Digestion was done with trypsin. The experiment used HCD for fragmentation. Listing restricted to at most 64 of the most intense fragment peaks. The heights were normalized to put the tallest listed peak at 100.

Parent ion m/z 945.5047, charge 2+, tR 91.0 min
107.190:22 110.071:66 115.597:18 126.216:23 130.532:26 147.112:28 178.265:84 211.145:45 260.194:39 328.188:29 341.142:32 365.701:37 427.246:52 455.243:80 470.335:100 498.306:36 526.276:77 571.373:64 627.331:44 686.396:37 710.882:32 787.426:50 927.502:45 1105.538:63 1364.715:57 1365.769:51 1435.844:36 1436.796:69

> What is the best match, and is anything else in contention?
GFLHATSEYVVDTPLIK
ID confidence: 0.99
Close rivals: none

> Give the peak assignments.
110.071	immonium H
147.112	y1
211.145	int PL
260.194	y2
427.246	a4
455.243	b4
470.335	y4
526.276	b5
571.373	y5
627.331	b6
686.396	y6
1105.538	b10
1364.715	y12

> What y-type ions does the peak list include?
y1, y2, y4, y5, y6 and y12.